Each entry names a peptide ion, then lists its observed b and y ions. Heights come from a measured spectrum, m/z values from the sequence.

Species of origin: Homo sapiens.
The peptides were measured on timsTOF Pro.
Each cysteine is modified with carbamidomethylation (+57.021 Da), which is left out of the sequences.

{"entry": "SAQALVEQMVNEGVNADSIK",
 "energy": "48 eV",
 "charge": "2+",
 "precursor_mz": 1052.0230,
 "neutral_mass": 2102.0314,
 "peaks": [[358.172, 100, "b4"], [471.256, 96, "b5"], [533.293, 47, "y5"], [570.325, 81, "b6"], [647.336, 67, "y6"], [699.367, 65, "b7"], [803.426, 60, "y8"], [827.426, 89, "b8"], [932.468, 77, "y9"], [958.466, 24, "b9"], [1046.511, 89, "y10"], [1057.535, 67, "b10"], [1145.580, 66, "y11"], [1171.578, 7, "b11"], [1276.620, 72, "y12"], [1300.620, 68, "b12"], [1404.679, 36, "y13"], [1533.721, 16, "y14"]]}

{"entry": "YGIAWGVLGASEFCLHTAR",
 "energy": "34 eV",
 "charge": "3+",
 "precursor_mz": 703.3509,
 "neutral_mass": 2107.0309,
 "peaks": [[221.092, 29, "b2"], [334.176, 79, "b3"], [347.204, 68, "y3"], [648.314, 94, "b6"], [681.335, 75, "y12++"], [730.869, 77, "y13++"], [757.377, 65, "y6"], [759.380, 98, "y14++"], [852.420, 80, "y15++"], [887.938, 100, "y16++"], [904.446, 68, "y7"], [1033.488, 39, "y8"], [1120.520, 35, "y9"], [1191.557, 49, "y10"], [1248.579, 25, "y11"], [1361.663, 45, "y12"], [1517.753, 55, "y14"]]}

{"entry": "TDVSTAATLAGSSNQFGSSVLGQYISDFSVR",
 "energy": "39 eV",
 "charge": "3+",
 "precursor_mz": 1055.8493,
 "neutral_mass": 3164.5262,
 "peaks": [[508.288, 73, "y4"], [575.267, 83, "b6"], [623.315, 97, "y5"], [646.304, 43, "b7"], [710.347, 100, "y6"], [747.352, 41, "b8"], [823.431, 60, "y7"], [881.444, 81, "y16++"], [931.473, 53, "b10"], [986.494, 61, "y8"], [1153.556, 32, "y22++"], [1171.574, 36, "y10"]]}